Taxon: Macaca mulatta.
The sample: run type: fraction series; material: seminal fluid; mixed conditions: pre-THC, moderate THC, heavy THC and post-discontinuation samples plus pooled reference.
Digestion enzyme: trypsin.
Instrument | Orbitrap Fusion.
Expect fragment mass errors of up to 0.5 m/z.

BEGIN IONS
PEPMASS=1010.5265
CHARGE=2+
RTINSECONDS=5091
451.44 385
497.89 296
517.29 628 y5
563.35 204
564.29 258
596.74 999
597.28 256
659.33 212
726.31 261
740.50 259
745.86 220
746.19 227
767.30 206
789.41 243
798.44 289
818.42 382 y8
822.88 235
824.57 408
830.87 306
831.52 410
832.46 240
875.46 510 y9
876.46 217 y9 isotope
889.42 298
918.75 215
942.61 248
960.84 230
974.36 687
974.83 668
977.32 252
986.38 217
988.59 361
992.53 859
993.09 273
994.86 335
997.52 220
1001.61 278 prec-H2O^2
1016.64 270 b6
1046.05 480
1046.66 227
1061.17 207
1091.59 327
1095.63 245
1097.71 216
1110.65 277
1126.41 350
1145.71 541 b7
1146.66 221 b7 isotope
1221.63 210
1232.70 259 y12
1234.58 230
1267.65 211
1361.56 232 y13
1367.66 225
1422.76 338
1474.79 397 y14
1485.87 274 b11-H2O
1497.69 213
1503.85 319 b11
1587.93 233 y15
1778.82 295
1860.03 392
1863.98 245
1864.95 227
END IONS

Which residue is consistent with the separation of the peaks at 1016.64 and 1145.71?
Observed difference: 129.07. Matching residue: glutamate (E). Residue mass: 129.04.

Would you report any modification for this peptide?
Yes. Present: a TMTpro tag on the N-terminus.

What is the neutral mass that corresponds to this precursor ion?
It comes to 2019.038 Da, via (m/z − 1.00728) × 2.

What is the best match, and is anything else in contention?
[+304.2071]-QLLEEVEGATEPTGSR
How sure: 99%

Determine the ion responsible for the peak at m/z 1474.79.
m/z 1474.79 is identified as y14, representing the last 14 residues (LEEVEGATEPTGSR), charge 1+.

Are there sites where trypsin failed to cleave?
No, none.